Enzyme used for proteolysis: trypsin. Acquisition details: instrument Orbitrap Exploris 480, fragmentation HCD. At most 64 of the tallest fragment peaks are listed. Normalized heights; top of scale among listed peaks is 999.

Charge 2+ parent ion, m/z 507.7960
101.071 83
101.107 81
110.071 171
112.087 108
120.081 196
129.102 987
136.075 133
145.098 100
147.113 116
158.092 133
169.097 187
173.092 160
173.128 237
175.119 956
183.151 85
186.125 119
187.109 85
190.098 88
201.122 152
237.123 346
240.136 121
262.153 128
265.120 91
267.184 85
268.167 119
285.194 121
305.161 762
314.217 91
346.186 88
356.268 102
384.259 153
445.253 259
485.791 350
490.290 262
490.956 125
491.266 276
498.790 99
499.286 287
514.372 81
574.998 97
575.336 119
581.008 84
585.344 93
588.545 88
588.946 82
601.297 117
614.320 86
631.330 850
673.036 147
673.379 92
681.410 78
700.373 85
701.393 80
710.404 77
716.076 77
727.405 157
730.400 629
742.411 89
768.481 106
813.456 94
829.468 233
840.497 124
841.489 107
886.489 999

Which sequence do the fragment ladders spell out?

The precursor, m/z 507.7960 with charge state 2+, has neutral mass 1013.577 Da.

In the y series, reading runs from the C-terminus and begins at water plus a proton (19.018):
y1 175.119: +156.101 = R
y3 346.186: +171.067 = a mass that would fit G + N
y4 445.253: +99.067 = V
y5 631.330: +186.077 = W
y6 730.400: +99.070 = V
y7 829.468: +99.068 = V
y8 886.489: +57.021 = G
Taking the last y ion from MH+ leaves 128.10 = K

The b-ion series, read from the N-terminus, with a start of 1.007 (one proton):
b2 186.125: +185.118 = a mass that would fit G + K
b3 285.194: +99.069 = V
b4 384.259: +99.065 = V

That gives KGVVWV[171.067 Da]R; these steps do not settle the rest.

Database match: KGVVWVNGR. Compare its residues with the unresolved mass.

NG accounts for the 171.067 gap (calc. 171.064).
The peptide's calculated mass is 1013.577 Da.

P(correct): 99%
Fragment assignments: 101.107: a1, 112.087: Imm-R-NH3, 158.092: y1-NH3, 169.097: b2-NH3, 175.119: y1, 186.125: b2, 267.184: b3-H2O, 268.167: b3-NH3, 285.194: b3, 346.186: y3, 356.268: a4, 384.259: b4, 445.253: y4, 498.790: prec-H2O^2, 499.286: prec-NH3^2, 631.330: y5, 730.400: y6, 829.468: y7, 886.489: y8